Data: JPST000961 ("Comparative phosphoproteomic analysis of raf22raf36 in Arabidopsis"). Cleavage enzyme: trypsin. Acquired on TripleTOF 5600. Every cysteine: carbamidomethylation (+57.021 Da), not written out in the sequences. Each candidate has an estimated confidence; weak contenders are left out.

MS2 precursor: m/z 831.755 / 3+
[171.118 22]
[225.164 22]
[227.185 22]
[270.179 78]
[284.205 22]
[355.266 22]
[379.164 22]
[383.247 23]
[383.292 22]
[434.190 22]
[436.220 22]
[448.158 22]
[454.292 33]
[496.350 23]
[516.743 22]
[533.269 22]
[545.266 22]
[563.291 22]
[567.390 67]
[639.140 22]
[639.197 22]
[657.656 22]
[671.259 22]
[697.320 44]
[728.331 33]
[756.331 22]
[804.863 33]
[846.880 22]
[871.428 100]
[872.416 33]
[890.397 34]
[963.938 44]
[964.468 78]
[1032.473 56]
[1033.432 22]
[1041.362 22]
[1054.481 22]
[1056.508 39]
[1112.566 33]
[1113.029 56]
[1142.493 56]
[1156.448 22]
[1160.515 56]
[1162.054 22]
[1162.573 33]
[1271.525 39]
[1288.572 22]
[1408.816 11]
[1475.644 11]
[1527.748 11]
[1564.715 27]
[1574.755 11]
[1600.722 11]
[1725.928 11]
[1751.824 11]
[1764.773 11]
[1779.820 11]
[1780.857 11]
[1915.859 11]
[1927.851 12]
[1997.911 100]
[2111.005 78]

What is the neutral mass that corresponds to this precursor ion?
M = (m/z − 1.00728) × 3 = 2492.243 Da.

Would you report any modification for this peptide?
Yes, namely deamidation on Q13.

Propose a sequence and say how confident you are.
GLVLIAFSQYLQQ[Deamidated]CPFDEHVK [0.95]

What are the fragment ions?
m/z 270.179: b3
m/z 379.164: int(SQY)
m/z 383.247: y3
m/z 436.220: y7^2
m/z 496.350: b5
m/z 533.269: int(QYLQ)
m/z 567.390: b6
m/z 846.880: y13^2
m/z 871.428: y7
m/z 890.397: y14^2
m/z 963.938: y15^2
m/z 1142.493: y9-18
m/z 1160.515: y9
m/z 1162.054: y19^2
m/z 1271.525: y10-17
m/z 1288.572: y10
m/z 1564.715: y12
m/z 1779.820: y14
m/z 1997.911: y16
m/z 2111.005: b18

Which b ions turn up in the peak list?
b3, b5, b6 and b18.

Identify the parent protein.
Albumin (ALB, P02769, Bos taurus), residues 45 to 65.